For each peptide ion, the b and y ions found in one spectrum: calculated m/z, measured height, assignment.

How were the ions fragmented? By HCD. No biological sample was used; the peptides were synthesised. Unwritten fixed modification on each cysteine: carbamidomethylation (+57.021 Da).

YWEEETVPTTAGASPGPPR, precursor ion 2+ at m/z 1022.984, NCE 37
175.119 4 y1
350.150 21 b2
369.224 4 y3
479.193 9 b3
506.265 12 y11²⁺
523.299 12 y5
608.235 4 b4
610.331 5 y6
681.368 2 y7
737.278 2 b5
738.389 7 y8
809.426 5 y9
910.474 3 y10
1011.522 4 y11
1108.575 100 y12
1207.643 8 y13
1308.691 9 y14
1437.733 3 y15
1566.776 3 y16
1695.818 2 y17

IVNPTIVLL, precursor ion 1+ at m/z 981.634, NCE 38
213.160 98 b2
245.186 9 y2
327.203 100 b3
424.255 5 b4
525.303 39 b5
638.387 9 b6

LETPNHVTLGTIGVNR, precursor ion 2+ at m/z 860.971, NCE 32
175.119 20 y1
243.134 25 b2
344.182 7 b3
445.252 15 y4
555.277 6 b5
558.336 6 y5
583.836 30 y11²⁺
640.857 5 y12²⁺
659.383 6 y6
689.383 66 y13²⁺
692.336 18 b6
716.405 40 y7
739.907 51 y14²⁺
791.405 14 b7
804.429 5 y15²⁺
829.489 23 y8
930.537 100 y9
1005.536 5 b9
1029.605 59 y10
1163.605 5 b11
1166.664 21 y11
1280.707 12 y12
1377.760 15 y13

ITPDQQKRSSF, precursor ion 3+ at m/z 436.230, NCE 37
166.086 35 y1
215.139 67 b2
253.118 11 y2
312.677 2 y5²⁺
340.150 3 y3
376.706 4 y6²⁺
406.219 1 b7²⁺
440.735 18 y7²⁺
496.251 62 y4
498.249 62 y8²⁺
546.775 100 y9²⁺
597.299 15 y10²⁺
624.346 70 y5
752.405 66 y6
880.464 62 y7
995.490 74 y8
1092.543 4 y9

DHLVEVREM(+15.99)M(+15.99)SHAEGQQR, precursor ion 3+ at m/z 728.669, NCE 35
175.119 27 y1
253.093 100 b2
303.178 2 y2
366.177 39 b3
413.202 6 y7²⁺
465.246 5 b4
488.258 10 y4
594.288 3 b5
617.300 8 y5
688.337 16 y6
795.859 4 y13²⁺
825.396 6 y7
860.380 8 y14²⁺
909.915 14 y15²⁺
912.428 5 y8
966.457 14 y16²⁺

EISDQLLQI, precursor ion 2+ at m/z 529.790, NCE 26
132.102 86 y1
243.134 56 b2
260.160 67 y2
573.251 43 b5
686.336 100 b6
799.420 71 b7

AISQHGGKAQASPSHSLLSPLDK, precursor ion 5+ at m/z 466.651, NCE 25
147.113 2 y1
185.128 6 b2
236.642 1 y4²⁺
262.140 2 y2
280.158 1 y5²⁺
326.164 1 b7²⁺
375.224 1 y3
472.277 3 y4
486.580 1 b15³⁺
505.287 1 y9²⁺
515.590 1 b16³⁺
525.278 1 b11²⁺
537.278 100 b5
548.803 1 y10²⁺
553.285 2 b17³⁺
559.309 4 y5
560.309 1 y16³⁺
590.980 1 b18³⁺
597.330 2 y11²⁺
598.323 8 y18³⁺
619.990 1 b19³⁺
640.846 1 y12²⁺
644.010 12 y19³⁺
672.393 5 y6
676.364 2 y13²⁺
715.706 1 y21³⁺
785.477 2 y7
872.509 3 y8

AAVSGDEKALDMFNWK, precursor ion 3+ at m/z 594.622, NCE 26
143.081 12 b2
147.113 2 y1
242.150 7 b3
329.182 4 b4
333.192 3 y2
363.176 1 y5²⁺
447.235 2 y3
501.230 1 b6
576.797 2 y9²⁺
594.303 12 y4
641.318 6 y10²⁺
698.832 4 y11²⁺
725.338 6 b14²⁺
725.344 6 y5
727.343 27 y12²⁺
770.859 100 y13²⁺
820.393 50 y14²⁺
829.405 3 b9
840.371 9 y6
855.911 7 y15²⁺
953.455 4 y7
1024.492 6 y8
1057.516 1 b11
1152.587 1 y9